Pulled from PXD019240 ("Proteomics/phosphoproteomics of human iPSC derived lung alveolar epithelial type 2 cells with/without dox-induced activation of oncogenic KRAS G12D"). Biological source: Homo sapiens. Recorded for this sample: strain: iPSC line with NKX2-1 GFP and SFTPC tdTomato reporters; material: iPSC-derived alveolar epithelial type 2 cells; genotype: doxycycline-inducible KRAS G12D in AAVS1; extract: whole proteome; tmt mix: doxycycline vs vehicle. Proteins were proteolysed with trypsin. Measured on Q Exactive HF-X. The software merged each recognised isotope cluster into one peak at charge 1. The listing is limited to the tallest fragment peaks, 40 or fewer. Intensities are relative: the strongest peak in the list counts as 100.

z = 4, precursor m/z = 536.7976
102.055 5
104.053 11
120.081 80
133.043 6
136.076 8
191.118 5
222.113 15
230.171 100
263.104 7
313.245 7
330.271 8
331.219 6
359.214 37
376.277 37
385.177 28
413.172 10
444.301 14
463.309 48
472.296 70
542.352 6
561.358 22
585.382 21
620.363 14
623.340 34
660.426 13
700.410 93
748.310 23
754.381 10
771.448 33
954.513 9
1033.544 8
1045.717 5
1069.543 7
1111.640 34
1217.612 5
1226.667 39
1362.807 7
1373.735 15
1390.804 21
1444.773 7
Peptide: (tmt)-EILDAFDK(tmt)MC(cam)SK(tmt)
Estimated confidence: 0.99
Not ruled out: -
Modified residues: a TMT 6/10/11-plex tag on the N-terminus, a TMT 6/10/11-plex tag on K8, carbamidomethylation on C10 and a TMT 6/10/11-plex tag on K12
Molecular formula: C86[13C]12H161N18[15N]3O27S2
Monoisotopic mass: 2143.1626 Da
Intensity explained: 82%
Source protein: Prosaposin (PSAP, P07602)
Residues: 337-348
Protein's organism: Homo sapiens
Observed mass: 2143.161 Da
Residues the ladder does not order: none
Matched peaks:
102.055 5 imm(E)
104.053 11 imm(M)
120.081 80 imm(F)
133.043 6 imm(C(cam))
136.076 8 ?
191.118 5 ?
222.113 15 ?
230.171 100 cleaved tag
263.104 7 int. FD
313.245 7 ?
330.271 8 ?
331.219 6 a1
359.214 37 b1
376.277 37 y1
385.177 28 ?
413.172 10 ?
444.301 14 a2
463.309 48 y2
472.296 70 b2
542.352 6 ?
561.358 22 ?
585.382 21 b3
620.363 14 int. FDK(tmt)
623.340 34 y3
660.426 13 ?
700.410 93 b4
748.310 23 ?
754.381 10 y4
771.448 33 b5
954.513 9 ?
1033.544 8 b7
1045.717 5 ?
1069.543 7 ?
1111.640 34 y5
1217.612 5 ?
1226.667 39 y6
1362.807 7 a8
1373.735 15 y7
1390.804 21 b8
1444.773 7 y8